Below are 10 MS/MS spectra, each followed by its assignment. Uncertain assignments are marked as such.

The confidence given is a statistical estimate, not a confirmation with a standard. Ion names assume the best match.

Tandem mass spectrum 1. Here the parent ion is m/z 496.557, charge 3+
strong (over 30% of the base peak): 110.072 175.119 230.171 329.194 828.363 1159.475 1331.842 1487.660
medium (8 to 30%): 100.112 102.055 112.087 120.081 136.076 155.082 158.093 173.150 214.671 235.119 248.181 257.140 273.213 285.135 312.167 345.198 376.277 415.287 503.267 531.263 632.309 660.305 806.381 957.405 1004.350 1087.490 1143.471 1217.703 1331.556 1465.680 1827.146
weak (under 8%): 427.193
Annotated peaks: 175.119 -> y1+, 329.194 -> y3+, 828.363 -> y8+, 957.405 -> y9+, 1143.471 -> y11+, 345.198 -> b1+, 531.263 -> b3+, 660.305 -> b4+, 1159.475 -> b9+, 158.093 -> y1-NH3+, 312.167 -> y3-NH3+, 503.267 -> a3+, 632.309 -> a4+, 1487.660 -> precursor+, 155.082 -> int GP, 102.055 -> E immonium, 112.087 -> R-NH3 immonium, 136.076 -> Y immonium, 230.171 -> intact tag
Best hit: [TMT6plex]-DGEEAGAYDGPR plus a sodium ion in place of a proton (+21.982 Da), site not determined
How sure: toss-up

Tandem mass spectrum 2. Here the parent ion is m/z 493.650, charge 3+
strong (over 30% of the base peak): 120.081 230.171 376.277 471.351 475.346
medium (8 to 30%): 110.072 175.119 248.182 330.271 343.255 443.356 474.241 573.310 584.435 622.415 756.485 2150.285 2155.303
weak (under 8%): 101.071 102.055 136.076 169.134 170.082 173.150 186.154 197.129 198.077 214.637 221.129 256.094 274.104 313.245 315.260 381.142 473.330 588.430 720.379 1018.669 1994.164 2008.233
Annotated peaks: 376.277 -> y1+, 475.346 -> y2+, 622.415 -> y3+, 471.351 -> b2+, 584.435 -> b3+, 756.485 -> b5+, 330.271 -> a1+, 443.356 -> a2+, 256.094 -> int GDT-H2O, 274.104 -> int GDT, 120.081 -> F immonium, 230.171 -> intact tag
Best hit: K[TMT6plex]IIGDTFVK[TMT6plex]
How sure: very likely
Calculated monoisotopic mass: 1477.9274 Da | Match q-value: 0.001 | Order taken from the database: K1-I2, G4-D5

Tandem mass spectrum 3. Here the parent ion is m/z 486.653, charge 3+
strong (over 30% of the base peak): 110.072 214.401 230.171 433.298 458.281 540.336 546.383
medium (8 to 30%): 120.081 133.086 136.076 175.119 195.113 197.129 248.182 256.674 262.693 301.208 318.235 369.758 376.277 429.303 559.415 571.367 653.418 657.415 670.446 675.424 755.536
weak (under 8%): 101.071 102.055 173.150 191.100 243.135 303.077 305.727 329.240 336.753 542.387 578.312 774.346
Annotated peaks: 376.277 -> y1+, 433.298 -> y2+, 546.383 -> y3+, 675.424 -> y4+, 429.303 -> b2+, 542.387 -> b3+, 670.446 -> b4+, 657.415 -> y4-H2O+, 262.693 -> b3-H2O++, 653.418 -> b4-NH3+, 101.071 -> Q immonium, 102.055 -> E immonium, 230.171 -> intact tag
Best hit: AK[TMT6plex]LQIELGK[TMT6plex]
How sure: near certain
Calculated monoisotopic mass: 1456.9383 Da | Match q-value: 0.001 | Order taken from the database: A1-K2

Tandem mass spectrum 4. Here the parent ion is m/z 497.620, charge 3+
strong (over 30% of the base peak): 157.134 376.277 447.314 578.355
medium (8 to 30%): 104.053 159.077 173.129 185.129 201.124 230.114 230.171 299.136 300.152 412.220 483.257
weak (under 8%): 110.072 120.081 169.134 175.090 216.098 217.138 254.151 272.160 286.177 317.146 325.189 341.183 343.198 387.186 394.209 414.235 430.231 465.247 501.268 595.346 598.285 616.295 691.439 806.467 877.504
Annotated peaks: 376.277 -> y1+, 447.314 -> y2+, 578.355 -> y3+, 691.439 -> y4+, 806.467 -> y5+, 877.504 -> y6+, 185.129 -> b2+, 286.177 -> b3+, 343.198 -> b4+, 414.235 -> b5+, 501.268 -> b6+, 325.189 -> b4-H2O+, 483.257 -> b6-H2O+, 157.134 -> a2+, 159.077 -> int TG, 173.129 -> int SL-CO, 201.124 -> int SL, 216.098 -> int GAS, 230.114 -> int TGA, 254.151 -> int ITG-H2O, 272.160 -> int ITG, 317.146 -> int TGAS, 387.186 -> int SLAD, 104.053 -> M immonium, 230.171 -> intact tag
Best hit: AITGASLADIMAK[TMT6plex]
How sure: near certain
Calculated monoisotopic mass: 1489.8377 Da | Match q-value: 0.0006 | Order taken from the database: A1-I2

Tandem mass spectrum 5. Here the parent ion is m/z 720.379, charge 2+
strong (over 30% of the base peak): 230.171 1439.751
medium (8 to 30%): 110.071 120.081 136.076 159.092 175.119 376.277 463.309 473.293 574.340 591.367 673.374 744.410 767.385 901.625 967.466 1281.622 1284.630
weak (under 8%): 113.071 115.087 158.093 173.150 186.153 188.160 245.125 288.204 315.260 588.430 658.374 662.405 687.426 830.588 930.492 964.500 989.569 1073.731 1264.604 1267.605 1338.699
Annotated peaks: 175.119 -> y1+, 767.385 -> y6+, 967.466 -> y8+, 473.293 -> b2+, 673.374 -> b4+, 744.410 -> b5+, 930.492 -> b6+, 158.093 -> y1-NH3+, 245.125 -> y2-NH3+, 1439.751 -> precursor+, 120.081 -> F immonium, 159.092 -> W immonium, 230.171 -> intact tag
Best hit: K[TMT6plex]DAEAWFTSR
How sure: toss-up
Also possible: [TMT6plex]-KDAEAWFTSR (toss-up)
The site of the modification is ambiguous.

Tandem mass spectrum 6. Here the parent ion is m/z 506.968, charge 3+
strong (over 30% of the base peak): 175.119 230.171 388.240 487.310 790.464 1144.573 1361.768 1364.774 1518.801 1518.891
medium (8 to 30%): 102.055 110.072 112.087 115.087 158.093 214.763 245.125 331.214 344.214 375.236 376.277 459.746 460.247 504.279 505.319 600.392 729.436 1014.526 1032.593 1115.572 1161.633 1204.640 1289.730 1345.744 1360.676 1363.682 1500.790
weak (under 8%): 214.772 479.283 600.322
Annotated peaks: 376.277 -> y1+, 505.319 -> y2+, 331.214 -> y3++, 790.464 -> y4+, 1032.593 -> y6+, 1161.633 -> y7+, 487.310 -> b2+, 600.392 -> b3+, 729.436 -> b4+, 1518.891 -> precursor+, 102.055 -> E immonium, 112.087 -> R-NH3 immonium, 230.171 -> intact tag
Best hit: K[TMT6plex]EIEEREK[TMT6plex]
How sure: toss-up
Also possible: [TMT6plex]-KEIEEREK[TMT6plex] (long shot)
The site of the modification is ambiguous.

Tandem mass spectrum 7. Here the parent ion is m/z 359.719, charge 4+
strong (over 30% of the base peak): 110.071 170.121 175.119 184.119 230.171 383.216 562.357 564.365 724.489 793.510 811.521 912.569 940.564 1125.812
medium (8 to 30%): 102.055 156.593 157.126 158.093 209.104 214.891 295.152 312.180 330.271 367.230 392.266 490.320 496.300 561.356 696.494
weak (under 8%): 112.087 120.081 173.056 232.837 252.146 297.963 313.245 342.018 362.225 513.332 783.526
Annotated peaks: 175.119 -> y1+, 312.180 -> y2+, 156.593 -> y2++, 383.216 -> y3+, 496.300 -> y4+, 367.230 -> b1+, 184.119 -> b1++, 724.489 -> b2+, 811.521 -> b3+, 940.564 -> b4+, 158.093 -> y1-NH3+, 295.152 -> y2-NH3+, 793.510 -> b3-H2O+, 696.494 -> a2+, 783.526 -> a3+, 912.569 -> a4+, 209.104 -> int AH, 102.055 -> E immonium, 110.071 -> H immonium, 112.087 -> R-NH3 immonium, 230.171 -> intact tag
Best hit: [TMT6plex]-HK[TMT6plex]SEIAHR
How sure: near certain
Calculated monoisotopic mass: 1434.8461 Da | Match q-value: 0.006 | Order taken from the database: none

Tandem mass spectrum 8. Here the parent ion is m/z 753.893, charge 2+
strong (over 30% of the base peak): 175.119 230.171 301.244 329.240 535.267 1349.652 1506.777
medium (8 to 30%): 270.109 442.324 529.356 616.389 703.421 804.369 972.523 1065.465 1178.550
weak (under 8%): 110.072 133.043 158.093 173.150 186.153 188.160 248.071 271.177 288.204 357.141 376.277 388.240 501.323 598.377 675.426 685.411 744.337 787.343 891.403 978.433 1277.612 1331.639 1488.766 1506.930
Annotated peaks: 175.119 -> y1+, 288.204 -> y2+, 535.267 -> y4+, 804.369 -> y7+, 891.403 -> y8+, 978.433 -> y9+, 1065.465 -> y10+, 1178.550 -> y11+, 329.240 -> b1+, 442.324 -> b2+, 529.356 -> b3+, 616.389 -> b4+, 703.421 -> b5+, 972.523 -> b8+, 158.093 -> y1-NH3+, 271.177 -> y2-NH3+, 787.343 -> y7-NH3+, 598.377 -> b4-H2O+, 685.411 -> b5-H2O+, 301.244 -> a1+, 675.426 -> a5+, 1506.777 -> precursor+, 248.071 -> int SC[Carbamidomethyl], 270.109 -> int PGD, 357.141 -> int SPGD, 133.043 -> C(cam) immonium, 230.171 -> intact tag
Best hit: [TMT6plex]-VLSSSPGDSC[Carbamidomethyl]LR
How sure: near certain
Calculated monoisotopic mass: 1505.7711 Da | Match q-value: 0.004 | Order taken from the database: P6-D8, S9-C10

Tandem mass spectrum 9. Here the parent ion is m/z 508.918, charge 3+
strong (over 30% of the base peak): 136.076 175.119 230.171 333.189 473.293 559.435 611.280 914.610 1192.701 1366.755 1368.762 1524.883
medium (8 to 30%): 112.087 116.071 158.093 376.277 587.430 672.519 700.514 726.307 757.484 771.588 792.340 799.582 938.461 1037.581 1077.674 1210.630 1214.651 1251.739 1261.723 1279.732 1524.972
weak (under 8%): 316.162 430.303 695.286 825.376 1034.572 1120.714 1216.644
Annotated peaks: 175.119 -> y1+, 695.286 -> y5+, 792.340 -> y6+, 473.293 -> b2+, 158.093 -> y1-NH3+, 112.087 -> R-NH3 immonium, 136.076 -> Y immonium, 230.171 -> intact tag
Best hit: K[TMT6plex]DPYPEEMMR
How sure: very likely
Calculated monoisotopic mass: 1523.7315 Da | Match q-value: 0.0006 | Order taken from the database: K1-D2, P3-Y4, E6-M9

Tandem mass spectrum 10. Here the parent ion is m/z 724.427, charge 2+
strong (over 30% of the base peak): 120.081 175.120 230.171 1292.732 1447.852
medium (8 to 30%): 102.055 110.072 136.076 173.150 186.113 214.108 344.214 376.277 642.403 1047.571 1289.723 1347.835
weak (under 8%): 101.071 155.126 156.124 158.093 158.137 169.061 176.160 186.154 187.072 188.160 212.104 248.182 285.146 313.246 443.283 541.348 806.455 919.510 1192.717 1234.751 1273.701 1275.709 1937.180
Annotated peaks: 175.120 -> y1+, 806.455 -> y6+, 642.403 -> b3+, 919.510 -> b5+, 1047.571 -> b6+, 158.093 -> y1-NH3+, 1447.852 -> precursor+, 101.071 -> Q immonium, 136.076 -> Y immonium, 230.171 -> intact tag
Best hit: [TMT6plex]-LAK[Succinyl]YNQLLR
How sure: very likely
Calculated monoisotopic mass: 1446.8398 Da | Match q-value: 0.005 | Order taken from the database: L1-K3, Y4-N5

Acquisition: Sampled organism(s): Homo sapiens. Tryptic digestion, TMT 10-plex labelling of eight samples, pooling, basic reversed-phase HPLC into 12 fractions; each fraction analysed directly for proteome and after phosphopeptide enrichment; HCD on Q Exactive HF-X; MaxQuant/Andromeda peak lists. The peptides come from proteins digested with trypsin. Acquisition was done on Q Exactive HF-X. Charge deconvolution was applied to those fragments whose charge was readable.